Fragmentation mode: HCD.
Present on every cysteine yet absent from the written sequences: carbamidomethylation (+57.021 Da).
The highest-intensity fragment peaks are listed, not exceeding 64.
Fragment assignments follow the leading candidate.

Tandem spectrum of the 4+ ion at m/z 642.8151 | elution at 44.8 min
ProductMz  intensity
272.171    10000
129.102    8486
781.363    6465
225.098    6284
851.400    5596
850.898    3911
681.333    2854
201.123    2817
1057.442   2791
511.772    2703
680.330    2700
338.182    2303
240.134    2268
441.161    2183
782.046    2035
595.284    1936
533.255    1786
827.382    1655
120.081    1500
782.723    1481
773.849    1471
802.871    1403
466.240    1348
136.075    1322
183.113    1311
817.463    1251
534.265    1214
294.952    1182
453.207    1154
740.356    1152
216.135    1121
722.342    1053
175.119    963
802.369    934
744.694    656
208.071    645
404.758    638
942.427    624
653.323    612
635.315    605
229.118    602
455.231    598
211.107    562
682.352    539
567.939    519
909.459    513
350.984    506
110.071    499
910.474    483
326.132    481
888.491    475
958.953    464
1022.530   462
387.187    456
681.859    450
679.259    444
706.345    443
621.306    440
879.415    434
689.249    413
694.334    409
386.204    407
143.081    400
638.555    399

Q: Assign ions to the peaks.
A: 175.119 is y_1 +R, 466.240 is y_3 +YQ, 595.284 is y_4 +E, 781.363 is y_5 +W, 909.459 is y_6 +K, 455.231 is y_6(2+), 1022.530 is y_7 +L, 511.772 is y_7(2+), 694.334 is y_10(2+) +YSD, 802.369 is y_12(2+) +SE, 850.898 is y_13(2+) +P, 782.046 is y_19(3+), 225.098 is b_2 +SH, 338.182 is b_3 +L, 453.207 is b_4 +D, 653.323 is b_6 +SL, 740.356 is b_7 +S, 773.849 is b_14(2+), 635.315 is b_6-H2O, 722.342 is b_7-H2O, 638.555 is precursor-NH3(4+), 679.259 is int(PSEYSD), 110.071 is imm. H, 136.075 is imm. Y, 802.871 is y_12(2+) 13C, 851.400 is y_13(2+) 13C

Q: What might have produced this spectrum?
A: SHLDSLSKPSEYSDLKWEYQR
ID confidence: very high, 99%